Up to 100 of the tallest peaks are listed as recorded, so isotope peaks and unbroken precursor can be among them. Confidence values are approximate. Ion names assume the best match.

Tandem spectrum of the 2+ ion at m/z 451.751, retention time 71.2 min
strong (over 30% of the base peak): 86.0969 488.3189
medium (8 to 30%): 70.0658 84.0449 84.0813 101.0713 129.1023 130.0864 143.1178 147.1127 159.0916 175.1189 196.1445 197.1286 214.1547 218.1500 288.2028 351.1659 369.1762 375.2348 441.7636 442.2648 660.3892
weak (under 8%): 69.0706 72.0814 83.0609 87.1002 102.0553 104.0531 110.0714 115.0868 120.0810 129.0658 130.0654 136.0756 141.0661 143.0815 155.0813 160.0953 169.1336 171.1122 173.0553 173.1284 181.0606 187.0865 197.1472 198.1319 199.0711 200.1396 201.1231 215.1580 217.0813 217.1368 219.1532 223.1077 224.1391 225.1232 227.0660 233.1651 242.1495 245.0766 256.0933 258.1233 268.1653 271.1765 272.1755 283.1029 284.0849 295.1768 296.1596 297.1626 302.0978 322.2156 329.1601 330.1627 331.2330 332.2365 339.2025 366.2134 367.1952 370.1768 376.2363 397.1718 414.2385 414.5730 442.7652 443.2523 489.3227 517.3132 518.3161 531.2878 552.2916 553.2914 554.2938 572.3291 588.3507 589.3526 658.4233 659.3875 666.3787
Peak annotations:
y1+ +R 175.1189
y2+ +L 288.2028
y3+ +S 375.2348
y4+ +I 488.3189
y6+ +GI 658.4233
b2+ +ED 245.0766
b3+ +G 302.0978
y2-NH3+ 271.1765
b2-H2O+ 227.0660
b3-H2O+ 284.0849
b4-H2O+ 397.1718
a1+ 102.0553
a2+ 217.0813
imm. E-H2O 84.0449
imm. L/I 86.0969
imm. L/I 13C 87.1002
y3+ 13C 376.2363
y4+ 13C 489.3227
Peptide call: EDGIISLR
Reliability: confident, 99%
Modifications: none; Chemical formula: C38H67N11O14; Matched intensity: 33%; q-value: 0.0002; Protein: Neurexin-4 (NEMVEDRAFT_v1g240263, A7RRW5); Position in protein: 674-681; Organism: Nematostella vectensis; Neutral mass: 901.487 Da
Another precursor seems to contribute: QLAAWIAK/2 at m/z 450.77, with y1+ 147.1127, y2+ 218.1500, b2+ 242.1495, y3+ 331.2330, y4+ 517.3132, y5+ 588.3507, y6+ 659.3875

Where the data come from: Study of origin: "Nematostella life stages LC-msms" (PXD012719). The biological material was derived from Nematostella vectensis. The enzyme used for digestion was trypsin. Instrument and fragmentation method: Q Exactive, HCD.